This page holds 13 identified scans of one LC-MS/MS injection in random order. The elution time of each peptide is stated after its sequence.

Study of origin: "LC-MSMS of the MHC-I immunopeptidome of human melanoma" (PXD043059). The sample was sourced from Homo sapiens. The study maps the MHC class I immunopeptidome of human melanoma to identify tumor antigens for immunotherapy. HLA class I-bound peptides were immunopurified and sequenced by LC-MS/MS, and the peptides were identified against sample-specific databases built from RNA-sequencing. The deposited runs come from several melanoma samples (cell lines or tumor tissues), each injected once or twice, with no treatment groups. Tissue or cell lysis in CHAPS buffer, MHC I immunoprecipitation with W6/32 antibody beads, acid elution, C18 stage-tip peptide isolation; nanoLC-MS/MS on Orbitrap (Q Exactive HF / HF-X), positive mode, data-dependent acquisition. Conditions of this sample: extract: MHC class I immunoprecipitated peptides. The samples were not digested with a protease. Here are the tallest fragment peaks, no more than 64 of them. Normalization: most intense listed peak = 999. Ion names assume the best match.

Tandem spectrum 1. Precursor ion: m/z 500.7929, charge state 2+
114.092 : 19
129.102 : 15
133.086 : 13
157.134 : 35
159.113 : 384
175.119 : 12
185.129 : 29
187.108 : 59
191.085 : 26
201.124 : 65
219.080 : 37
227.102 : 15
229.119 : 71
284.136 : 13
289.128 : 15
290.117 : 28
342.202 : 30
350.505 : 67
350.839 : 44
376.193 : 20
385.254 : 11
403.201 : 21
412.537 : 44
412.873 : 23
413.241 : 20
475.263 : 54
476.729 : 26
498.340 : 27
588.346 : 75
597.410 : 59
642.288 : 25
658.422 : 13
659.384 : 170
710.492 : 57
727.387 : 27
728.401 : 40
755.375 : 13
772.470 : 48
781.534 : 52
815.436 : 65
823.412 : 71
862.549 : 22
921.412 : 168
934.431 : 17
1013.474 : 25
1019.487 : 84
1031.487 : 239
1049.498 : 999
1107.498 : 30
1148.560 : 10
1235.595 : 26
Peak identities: {"y1 +R": 175.119, "y3 +SN": 376.193, "y4 +V": 475.263, "y5 +I": 588.346, "y6 +A": 659.384, "y7 +I": 772.470, "b2 +DL": 229.119, "b3 +I": 342.202, "b4 +A": 413.241, "a2": 201.124}
Best hit: DLIAIVSNR
Reliability: 0.99
Recorded at 73.0 min

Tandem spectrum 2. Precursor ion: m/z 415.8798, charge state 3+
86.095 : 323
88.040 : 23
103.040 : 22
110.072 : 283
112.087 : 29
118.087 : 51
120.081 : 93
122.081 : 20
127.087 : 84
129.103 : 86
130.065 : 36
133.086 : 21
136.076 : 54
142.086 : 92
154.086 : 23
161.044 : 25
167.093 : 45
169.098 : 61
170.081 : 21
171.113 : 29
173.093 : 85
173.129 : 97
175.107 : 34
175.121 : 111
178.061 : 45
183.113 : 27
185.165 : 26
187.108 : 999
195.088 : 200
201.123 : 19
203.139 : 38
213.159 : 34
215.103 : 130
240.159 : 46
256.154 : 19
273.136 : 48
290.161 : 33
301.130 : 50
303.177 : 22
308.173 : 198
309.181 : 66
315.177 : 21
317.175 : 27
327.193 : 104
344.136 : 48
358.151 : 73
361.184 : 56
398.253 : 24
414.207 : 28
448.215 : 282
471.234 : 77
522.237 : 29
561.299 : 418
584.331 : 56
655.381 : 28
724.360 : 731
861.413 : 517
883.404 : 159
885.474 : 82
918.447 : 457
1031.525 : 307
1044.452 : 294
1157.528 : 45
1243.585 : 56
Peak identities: {"y1 +R": 175.121, "y3 +GE": 361.184, "y4 +S": 448.215, "y5 +I": 561.299, "y6 +Y": 724.360, "y7 +H": 861.413, "y8 +G": 918.447, "y9 +I": 1031.525, "b2 +DV": 215.103, "a1": 88.040, "a2": 187.108, "internal-GH-CO": 167.093, "internal-IG": 171.113, "internal-IS-CO": 173.129, "internal-IS-H2O": 183.113, "internal-VI-CO": 185.165, "internal-GH": 195.088, "internal-IS": 201.123, "internal-VI": 213.159, "internal-HY-CO": 273.136, "internal-HY": 301.130, "internal-IGH": 308.173, "internal-GHY": 358.151, "internal-IGHY": 471.234, "imm. L/I": 86.095, "imm. H": 110.072, "imm. R-NH3": 112.087, "imm. Y": 136.076}
Best hit: DVIGHYISGER
Reliability: 0.99
Recorded at 52.0 min

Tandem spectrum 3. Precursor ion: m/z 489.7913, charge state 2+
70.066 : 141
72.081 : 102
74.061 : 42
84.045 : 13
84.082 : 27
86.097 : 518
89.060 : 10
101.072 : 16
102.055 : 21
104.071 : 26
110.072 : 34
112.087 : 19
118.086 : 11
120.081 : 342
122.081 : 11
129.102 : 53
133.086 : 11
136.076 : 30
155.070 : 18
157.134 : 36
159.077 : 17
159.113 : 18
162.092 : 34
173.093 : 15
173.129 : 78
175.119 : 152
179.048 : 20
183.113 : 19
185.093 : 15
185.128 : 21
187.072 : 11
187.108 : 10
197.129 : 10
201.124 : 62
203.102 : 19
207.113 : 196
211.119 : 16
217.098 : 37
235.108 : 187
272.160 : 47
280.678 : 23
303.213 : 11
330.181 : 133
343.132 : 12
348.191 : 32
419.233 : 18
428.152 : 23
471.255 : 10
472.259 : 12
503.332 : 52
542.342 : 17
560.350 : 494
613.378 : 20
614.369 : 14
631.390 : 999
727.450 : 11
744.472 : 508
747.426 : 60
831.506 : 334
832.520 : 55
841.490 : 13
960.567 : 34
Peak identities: {"y1 +R": 175.119, "y2 +K": 303.213, "y4 +TV": 503.332, "y5 +G": 560.350, "y5++": 280.678, "y6 +A": 631.390, "y7 +I": 744.472, "y8 +S": 831.506, "b2 +FS": 235.108, "b3 +I": 348.191, "b4 +A": 419.233, "y5-H2O": 542.342, "y6-H2O": 613.378, "y6-NH3": 614.369, "y7-NH3": 727.450, "b2-H2O": 217.098, "b3-H2O": 330.181, "a2": 207.113, "internal-IA-CO": 157.134, "internal-GT": 159.077, "internal-SI-CO": 173.129, "internal-SI-H2O": 183.113, "internal-IA": 185.128, "internal-SI": 201.124, "internal-SIA": 272.160, "imm. V": 72.081, "imm. T": 74.061, "imm. K-NH3": 84.082, "imm. L/I": 86.097, "imm. R-NH3": 112.087, "imm. F": 120.081}
Best hit: FSIAGTVKR
Reliability: 0.99
Recorded at 43.8 min

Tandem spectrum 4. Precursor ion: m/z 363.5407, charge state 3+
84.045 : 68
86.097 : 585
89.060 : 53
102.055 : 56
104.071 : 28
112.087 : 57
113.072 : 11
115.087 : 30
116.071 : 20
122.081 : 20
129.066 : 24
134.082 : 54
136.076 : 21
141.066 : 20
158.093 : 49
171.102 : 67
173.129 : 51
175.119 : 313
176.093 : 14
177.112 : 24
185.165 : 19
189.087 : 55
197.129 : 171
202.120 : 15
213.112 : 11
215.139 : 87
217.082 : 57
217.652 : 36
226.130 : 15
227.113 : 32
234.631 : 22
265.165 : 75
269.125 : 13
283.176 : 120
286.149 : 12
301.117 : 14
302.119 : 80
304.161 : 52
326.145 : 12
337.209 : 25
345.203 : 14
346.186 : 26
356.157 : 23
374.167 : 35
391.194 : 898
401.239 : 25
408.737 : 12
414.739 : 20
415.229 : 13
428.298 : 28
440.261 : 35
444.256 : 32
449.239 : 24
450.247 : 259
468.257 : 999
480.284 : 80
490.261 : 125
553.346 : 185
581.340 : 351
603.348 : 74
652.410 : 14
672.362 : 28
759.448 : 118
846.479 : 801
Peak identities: {"y1 +R": 175.119, "y2 +E": 304.161, "y3 +S": 391.194, "y4 +V": 490.261, "y5 +L": 603.348, "y6 +R": 759.448, "y7 +S": 846.479, "y8++ +L": 480.284, "y1-NH3": 158.093, "y2-H2O": 286.149, "y3-NH3": 374.167, "y7-H2O++": 414.739, "y7-NH3++": 415.229, "b4-H2O": 468.257, "b4-H2O++": 234.631, "b5-H2O": 581.340, "b8-NH3++": 449.239, "a1": 102.055, "a2": 215.139, "internal-SE-CO": 189.087, "internal-SE": 217.082, "imm. E-H2O": 84.045, "imm. L/I": 86.097, "imm. R-NH3": 112.087}
Best hit: ELSRLVSER
Reliability: 0.99
Recorded at 38.7 min

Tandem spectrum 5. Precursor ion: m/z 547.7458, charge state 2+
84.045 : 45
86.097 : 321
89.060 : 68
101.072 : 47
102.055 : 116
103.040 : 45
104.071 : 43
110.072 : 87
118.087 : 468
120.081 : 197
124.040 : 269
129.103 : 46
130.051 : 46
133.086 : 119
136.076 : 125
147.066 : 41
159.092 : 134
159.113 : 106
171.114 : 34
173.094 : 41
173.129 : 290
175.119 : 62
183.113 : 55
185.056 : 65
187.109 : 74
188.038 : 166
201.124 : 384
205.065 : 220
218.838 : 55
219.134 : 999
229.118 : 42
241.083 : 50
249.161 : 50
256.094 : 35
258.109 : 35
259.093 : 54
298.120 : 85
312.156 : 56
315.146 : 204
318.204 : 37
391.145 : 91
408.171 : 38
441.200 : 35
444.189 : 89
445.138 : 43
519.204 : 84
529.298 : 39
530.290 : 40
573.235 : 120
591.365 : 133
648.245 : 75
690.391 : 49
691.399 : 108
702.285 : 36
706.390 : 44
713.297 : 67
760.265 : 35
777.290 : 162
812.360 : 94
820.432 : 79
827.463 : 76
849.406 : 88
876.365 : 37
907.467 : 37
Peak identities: {"y1 +V": 118.087, "y2 +T": 219.134, "y3 +V": 318.204, "b2 +GM(+15.99)": 205.065, "b3 +W": 391.145, "b4 +Q": 519.204, "b5 +E": 648.245, "b6 +E": 777.290, "b7 +V": 876.365, "y2-H2O": 201.124, "b6-NH3": 760.265, "b7-CH4SO": 812.360, "internal-WQE": 444.189, "internal-WQEE": 573.235, "imm. E-H2O": 84.045, "imm. Q": 101.072, "imm. E": 102.055, "imm. W": 159.092}
Best hit: GM(+15.99)WQEEVTV
Reliability: 0.99
Recorded at 66.4 min

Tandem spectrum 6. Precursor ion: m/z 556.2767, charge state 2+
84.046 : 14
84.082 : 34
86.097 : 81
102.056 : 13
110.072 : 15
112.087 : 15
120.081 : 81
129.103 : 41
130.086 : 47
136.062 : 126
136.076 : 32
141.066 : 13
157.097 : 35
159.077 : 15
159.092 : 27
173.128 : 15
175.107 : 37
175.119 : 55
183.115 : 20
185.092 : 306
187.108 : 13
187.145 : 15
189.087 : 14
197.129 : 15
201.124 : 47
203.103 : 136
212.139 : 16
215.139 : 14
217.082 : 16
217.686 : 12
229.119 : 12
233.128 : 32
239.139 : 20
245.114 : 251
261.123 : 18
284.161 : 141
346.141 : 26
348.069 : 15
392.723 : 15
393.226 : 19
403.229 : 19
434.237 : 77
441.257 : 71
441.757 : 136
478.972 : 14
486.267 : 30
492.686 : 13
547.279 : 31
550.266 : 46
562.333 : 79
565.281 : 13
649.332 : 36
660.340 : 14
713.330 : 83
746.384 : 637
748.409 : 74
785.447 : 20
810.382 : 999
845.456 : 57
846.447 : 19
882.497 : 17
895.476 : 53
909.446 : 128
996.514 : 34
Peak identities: {"y1 +R": 175.119, "y3 +VE": 403.229, "y4 +M(+15.99)": 550.266, "y5 +Y": 713.330, "y6 +P": 810.382, "y7 +V": 909.446, "b2 +TT": 203.103, "y4-CH4SO": 486.267, "y5-CH4SO": 649.332, "y6-CH4SO": 746.384, "y7-CH4SO": 845.456, "b2-H2O": 185.092, "b3-H2O": 284.161, "a2": 175.107, "internal-TV-CO": 173.128, "internal-TV-H2O": 183.115, "internal-VP": 197.129, "internal-TV": 201.124, "internal-VE": 229.119, "internal-PY-CO": 233.128, "internal-PY": 261.123, "imm. E-H2O": 84.046, "imm. E": 102.056, "imm. R-NH3": 112.087, "imm. Y": 136.076}
Best hit: TTVPYM(+15.99)VER
Reliability: 0.99
Likely also present: DTFWKGTTR, 2+, precursor 556.28. Ions: b2 217.082, y4 434.237, y5 562.333, y6 748.409, y7 895.476
Recorded at 44.5 min

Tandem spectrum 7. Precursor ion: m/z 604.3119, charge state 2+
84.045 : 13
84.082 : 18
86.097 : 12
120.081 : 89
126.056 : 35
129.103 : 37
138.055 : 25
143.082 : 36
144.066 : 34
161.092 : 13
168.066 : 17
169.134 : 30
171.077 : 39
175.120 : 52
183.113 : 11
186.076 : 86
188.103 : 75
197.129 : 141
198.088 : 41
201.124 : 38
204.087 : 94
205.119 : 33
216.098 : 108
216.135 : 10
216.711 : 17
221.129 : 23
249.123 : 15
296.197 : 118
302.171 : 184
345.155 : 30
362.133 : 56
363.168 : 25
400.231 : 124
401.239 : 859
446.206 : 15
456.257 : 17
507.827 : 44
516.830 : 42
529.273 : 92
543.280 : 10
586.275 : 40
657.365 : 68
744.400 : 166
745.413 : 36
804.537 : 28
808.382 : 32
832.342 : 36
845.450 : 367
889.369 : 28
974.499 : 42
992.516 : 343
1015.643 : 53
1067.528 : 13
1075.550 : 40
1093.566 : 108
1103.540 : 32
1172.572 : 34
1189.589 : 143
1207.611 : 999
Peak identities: {"y1 +R": 175.120, "y3 +PQ": 400.231, "y4 +E": 529.273, "y5 +K": 657.365, "y6 +S": 744.400, "y7 +T": 845.450, "y8 +F": 992.516, "y9 +T": 1093.566, "b2 +NT": 216.098, "b3 +F": 363.168, "b7": 808.382, "y8-H2O": 974.499, "y9-H2O": 1075.550, "b2-H2O": 198.088, "b3-H2O": 345.155, "b4-H2O": 446.206, "a2": 188.103, "prec": 1207.611, "imm. E-H2O": 84.045, "imm. K-NH3": 84.082, "imm. F": 120.081}
Best hit: NTFTSKEPQR
Reliability: 0.90
Recorded at 23.2 min

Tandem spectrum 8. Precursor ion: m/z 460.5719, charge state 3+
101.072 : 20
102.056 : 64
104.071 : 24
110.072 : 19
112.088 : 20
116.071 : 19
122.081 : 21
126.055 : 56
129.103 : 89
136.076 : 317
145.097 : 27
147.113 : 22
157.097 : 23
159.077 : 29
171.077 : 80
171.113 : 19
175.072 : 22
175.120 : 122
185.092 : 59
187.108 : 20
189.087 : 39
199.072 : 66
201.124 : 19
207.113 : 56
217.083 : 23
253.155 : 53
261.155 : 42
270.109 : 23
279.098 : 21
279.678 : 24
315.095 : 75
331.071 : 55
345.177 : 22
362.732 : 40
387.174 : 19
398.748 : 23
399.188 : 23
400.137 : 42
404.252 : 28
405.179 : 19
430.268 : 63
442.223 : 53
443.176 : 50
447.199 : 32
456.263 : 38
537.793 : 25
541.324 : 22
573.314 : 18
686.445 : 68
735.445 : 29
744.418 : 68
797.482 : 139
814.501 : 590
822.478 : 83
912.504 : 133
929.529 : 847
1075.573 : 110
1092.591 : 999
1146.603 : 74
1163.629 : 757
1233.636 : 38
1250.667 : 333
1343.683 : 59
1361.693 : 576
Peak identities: {"y1 +R": 175.120, "y4++ +NIR": 279.678, "y5 +K": 686.445, "y6 +Q": 814.501, "y7 +D": 929.529, "y8 +Y": 1092.591, "y9 +A": 1163.629, "y10 +S": 1250.667, "b2 +ES": 217.083, "y4-NH3": 541.324, "y6-NH3": 797.482, "y7-NH3": 912.504, "y7-H2O++": 456.263, "y8-NH3": 1075.573, "y8-H2O++": 537.793, "y9-NH3": 1146.603, "y9-H2O++": 573.314, "y10-NH3": 1233.636, "b2-H2O": 199.072, "b3-H2O": 270.109, "a1": 102.056, "a2": 189.087, "internal-SA": 159.077, "internal-YD": 279.098, "imm. Q": 101.072, "imm. R-NH3": 112.088, "imm. Y": 136.076}
Best hit: ESAYDQKNIRR
Reliability: 0.99
Recorded at 20.3 min

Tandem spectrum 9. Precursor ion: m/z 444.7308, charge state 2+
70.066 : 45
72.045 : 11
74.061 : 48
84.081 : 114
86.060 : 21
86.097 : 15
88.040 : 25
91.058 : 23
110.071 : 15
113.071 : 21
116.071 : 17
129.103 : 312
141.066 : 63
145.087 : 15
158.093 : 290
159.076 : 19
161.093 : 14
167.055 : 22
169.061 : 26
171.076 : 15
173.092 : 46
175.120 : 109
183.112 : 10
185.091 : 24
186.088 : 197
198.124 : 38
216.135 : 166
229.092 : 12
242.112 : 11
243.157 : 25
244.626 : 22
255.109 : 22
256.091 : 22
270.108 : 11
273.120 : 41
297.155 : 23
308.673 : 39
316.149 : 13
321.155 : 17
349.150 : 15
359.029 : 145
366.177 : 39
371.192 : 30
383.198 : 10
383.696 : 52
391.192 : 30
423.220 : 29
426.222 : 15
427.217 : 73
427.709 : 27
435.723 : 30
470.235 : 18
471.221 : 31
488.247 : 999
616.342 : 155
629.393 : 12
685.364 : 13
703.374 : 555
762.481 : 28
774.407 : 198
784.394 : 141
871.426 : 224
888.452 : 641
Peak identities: {"y1 +R": 175.120, "y3 +SE": 391.192, "y4 +P": 488.247, "y4++": 244.626, "y5 +K": 616.342, "y5++": 308.673, "y6 +S": 703.374, "y7 +A": 774.407, "b2 +NA": 186.088, "b3 +S": 273.120, "y4-H2O": 470.235, "y4-NH3": 471.221, "y6-H2O": 685.364, "b2-NH3": 169.061, "b3-H2O": 255.109, "b3-NH3": 256.091, "b4-H2O": 383.198, "a2": 158.093, "prec-H2O++": 435.723, "prec": 888.452, "internal-AS-H2O": 141.066, "internal-AS": 159.076, "internal-PS": 185.091, "internal-SK-H2O": 198.124, "internal-SK": 216.135, "imm. P": 70.066, "imm. K-NH3": 84.081}
Best hit: NASKPSER
Reliability: 0.99
Recorded at 14.6 min

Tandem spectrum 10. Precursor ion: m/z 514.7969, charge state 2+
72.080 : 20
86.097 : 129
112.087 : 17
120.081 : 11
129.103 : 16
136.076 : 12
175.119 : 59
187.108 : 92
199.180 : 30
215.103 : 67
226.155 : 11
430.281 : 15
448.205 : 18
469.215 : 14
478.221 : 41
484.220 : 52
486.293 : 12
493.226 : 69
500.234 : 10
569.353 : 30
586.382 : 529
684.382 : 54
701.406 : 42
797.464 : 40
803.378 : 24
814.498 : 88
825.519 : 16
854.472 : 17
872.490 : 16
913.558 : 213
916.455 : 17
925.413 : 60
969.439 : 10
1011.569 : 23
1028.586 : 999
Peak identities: {"y1 +R": 175.119, "y5": 586.382, "y6 +D": 701.406, "y7 +L": 814.498, "y8 +V": 913.558, "b2 +DV": 215.103, "b5 +LDG": 500.234, "b8 +VVR": 854.472, "y5-NH3": 569.353, "y6-NH3": 684.382, "y7-NH3": 797.464, "a2": 187.108, "prec": 1028.586, "imm. V": 72.080, "imm. L/I": 86.097, "imm. R-NH3": 112.087}
Best hit: DVLDGVVRR
Reliability: 0.99
Recorded at 51.1 min

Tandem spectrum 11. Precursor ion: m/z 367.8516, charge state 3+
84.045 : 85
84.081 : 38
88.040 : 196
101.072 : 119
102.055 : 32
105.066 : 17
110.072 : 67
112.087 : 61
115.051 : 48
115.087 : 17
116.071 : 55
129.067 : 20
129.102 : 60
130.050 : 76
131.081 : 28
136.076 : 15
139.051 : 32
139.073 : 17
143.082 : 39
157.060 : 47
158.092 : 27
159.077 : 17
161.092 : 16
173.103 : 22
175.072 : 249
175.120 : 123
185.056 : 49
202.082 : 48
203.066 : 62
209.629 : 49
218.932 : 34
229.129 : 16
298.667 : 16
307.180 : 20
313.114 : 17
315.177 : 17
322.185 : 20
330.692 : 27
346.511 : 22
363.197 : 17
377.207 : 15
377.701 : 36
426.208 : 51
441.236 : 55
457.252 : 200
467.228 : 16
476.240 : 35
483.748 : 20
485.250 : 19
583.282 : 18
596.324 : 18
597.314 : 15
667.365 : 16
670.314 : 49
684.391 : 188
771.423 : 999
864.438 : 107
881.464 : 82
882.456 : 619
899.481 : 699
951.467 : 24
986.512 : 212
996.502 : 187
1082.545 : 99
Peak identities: {"y1 +R": 175.120, "y4 +PAN": 457.252, "y4++": 229.129, "y5++ +R": 307.180, "y6 +A": 684.391, "y7 +S": 771.423, "y8 +Q": 899.481, "y9 +S": 986.512, "b2 +DS": 203.066, "y1-NH3": 158.092, "y5-NH3": 596.324, "y5-NH3++": 298.667, "y6-NH3": 667.365, "y7-H2O++": 377.207, "y7-NH3++": 377.701, "y8-H2O": 881.464, "y8-NH3": 882.456, "y8-H2O++": 441.236, "y9-NH3++": 485.250, "b2-H2O": 185.056, "b3-H2O": 313.114, "a1": 88.040, "a2": 175.072, "internal-SA-CO": 131.081, "internal-SA": 159.077, "internal-SAR": 315.177, "imm. Q-NH3": 84.045, "imm. Q": 101.072, "imm. R-NH3": 112.087}
Best hit: DSQSARPANR
Reliability: 0.99
Recorded at 11.2 min

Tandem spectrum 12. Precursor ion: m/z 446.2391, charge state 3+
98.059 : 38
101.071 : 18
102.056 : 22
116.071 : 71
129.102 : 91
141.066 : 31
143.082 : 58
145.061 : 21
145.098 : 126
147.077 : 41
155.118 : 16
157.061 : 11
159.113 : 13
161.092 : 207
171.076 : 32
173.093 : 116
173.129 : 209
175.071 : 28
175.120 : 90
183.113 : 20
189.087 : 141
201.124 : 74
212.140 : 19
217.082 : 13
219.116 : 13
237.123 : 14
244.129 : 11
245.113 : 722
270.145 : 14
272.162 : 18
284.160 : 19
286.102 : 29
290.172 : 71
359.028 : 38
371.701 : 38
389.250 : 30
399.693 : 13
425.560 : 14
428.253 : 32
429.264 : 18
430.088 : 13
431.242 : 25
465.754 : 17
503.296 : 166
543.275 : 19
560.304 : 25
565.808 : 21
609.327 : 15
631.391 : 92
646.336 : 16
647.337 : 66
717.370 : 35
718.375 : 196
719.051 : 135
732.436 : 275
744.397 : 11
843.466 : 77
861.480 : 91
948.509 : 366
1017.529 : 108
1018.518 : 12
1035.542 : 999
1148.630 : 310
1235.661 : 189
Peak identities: {"y1 +R": 175.120, "y3 +TL": 389.250, "y4 +N": 503.296, "y5 +K": 631.391, "y6 +T": 732.436, "y7 +E": 861.480, "y7++": 431.242, "y8 +S": 948.509, "y9 +S": 1035.542, "y10 +I": 1148.630, "y11 +S": 1235.661, "b2 +TS": 189.087, "y7-H2O": 843.466, "y8-H2O++": 465.754, "y9-H2O": 1017.529, "y9-NH3": 1018.518, "y10-H2O++": 565.808, "y11-H2O++": 609.327, "b2-H2O": 171.076, "b3-H2O": 284.160, "a2": 161.092, "internal-SS-CO": 147.077, "internal-SS-H2O": 157.061, "internal-SI-CO": 173.129, "internal-SS": 175.071, "internal-SI-H2O": 183.113, "internal-SI": 201.124, "internal-SE": 217.082, "imm. E": 102.056}
Best hit: TSISSETKNTLR
Reliability: 0.99
Recorded at 31.8 min

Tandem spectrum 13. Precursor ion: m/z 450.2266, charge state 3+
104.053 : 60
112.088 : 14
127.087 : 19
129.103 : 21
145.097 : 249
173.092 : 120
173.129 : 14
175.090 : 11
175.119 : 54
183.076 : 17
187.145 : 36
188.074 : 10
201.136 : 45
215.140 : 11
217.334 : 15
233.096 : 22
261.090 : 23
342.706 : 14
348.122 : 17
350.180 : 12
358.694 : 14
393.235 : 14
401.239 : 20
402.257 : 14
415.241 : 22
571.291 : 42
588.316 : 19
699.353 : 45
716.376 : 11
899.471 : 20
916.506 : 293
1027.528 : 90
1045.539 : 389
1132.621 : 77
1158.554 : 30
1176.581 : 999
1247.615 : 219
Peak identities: {"y1 +R": 175.119, "y3 +AR": 402.257, "y5 +GE": 588.316, "y6 +Q": 716.376, "y6++": 358.694, "y7++ +I": 415.241, "y9 +ES": 1045.539, "y10 +M": 1176.581, "y11 +A": 1247.615, "b2 +TA": 173.092, "y5-NH3": 571.291, "y6-NH3": 699.353, "y6-NH3++": 350.180, "y8-NH3": 899.471, "y9-H2O": 1027.528, "a2": 145.097, "internal-ME-CO": 233.096, "internal-ME": 261.090, "internal-MES": 348.122, "imm. M": 104.053, "imm. R-NH3": 112.088}
Best hit: TAMESIQGEARR
Reliability: 0.99
Recorded at 34.2 min